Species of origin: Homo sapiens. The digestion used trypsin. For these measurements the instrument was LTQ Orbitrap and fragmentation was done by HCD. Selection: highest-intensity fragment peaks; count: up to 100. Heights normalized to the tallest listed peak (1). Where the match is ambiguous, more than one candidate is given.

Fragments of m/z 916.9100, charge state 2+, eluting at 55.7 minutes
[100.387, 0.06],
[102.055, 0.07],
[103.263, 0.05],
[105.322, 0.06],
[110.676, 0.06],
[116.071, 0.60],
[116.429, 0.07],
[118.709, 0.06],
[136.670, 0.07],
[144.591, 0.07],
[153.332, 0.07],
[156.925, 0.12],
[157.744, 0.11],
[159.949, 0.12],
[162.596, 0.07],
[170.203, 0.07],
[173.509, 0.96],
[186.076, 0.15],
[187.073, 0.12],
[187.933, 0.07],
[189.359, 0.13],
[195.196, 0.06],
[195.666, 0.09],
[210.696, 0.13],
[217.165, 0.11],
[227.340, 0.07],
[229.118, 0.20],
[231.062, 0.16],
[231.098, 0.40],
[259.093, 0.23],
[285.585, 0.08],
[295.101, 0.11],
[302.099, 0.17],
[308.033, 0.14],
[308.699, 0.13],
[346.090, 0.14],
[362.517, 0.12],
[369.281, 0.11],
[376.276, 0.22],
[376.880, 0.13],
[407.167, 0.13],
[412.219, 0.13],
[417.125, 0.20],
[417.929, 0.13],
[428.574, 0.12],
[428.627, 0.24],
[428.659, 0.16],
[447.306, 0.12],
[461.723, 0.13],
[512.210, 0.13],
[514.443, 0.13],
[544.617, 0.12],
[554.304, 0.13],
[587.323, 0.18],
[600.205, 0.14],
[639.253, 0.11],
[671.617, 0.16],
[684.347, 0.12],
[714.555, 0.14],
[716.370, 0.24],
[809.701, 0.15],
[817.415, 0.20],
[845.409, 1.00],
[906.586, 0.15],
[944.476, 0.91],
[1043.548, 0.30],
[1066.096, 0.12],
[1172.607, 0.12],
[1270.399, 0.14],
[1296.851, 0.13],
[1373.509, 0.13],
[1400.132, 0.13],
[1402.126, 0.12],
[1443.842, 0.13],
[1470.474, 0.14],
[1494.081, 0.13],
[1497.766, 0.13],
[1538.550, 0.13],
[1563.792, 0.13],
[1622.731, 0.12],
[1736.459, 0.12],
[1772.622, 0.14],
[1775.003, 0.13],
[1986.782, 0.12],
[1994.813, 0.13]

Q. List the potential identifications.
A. [+229.1629]-ELDEEVVEEADDDP
ID confidence: 99%

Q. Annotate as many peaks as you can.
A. {"102.055": "imm(E)", "116.071": "y1", "231.098": "y2", "302.099": "int. ADD", "346.090": "int. DDD", "417.125": "int. ADDD", "587.323": "b3", "716.370": "b4", "817.415": "a5", "845.409": "b5", "944.476": "b6", "1043.548": "b7"}

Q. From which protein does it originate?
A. Intraflagellar transport protein 140 homolog (IFT140, Q96RY7), residues 1449 to 1462.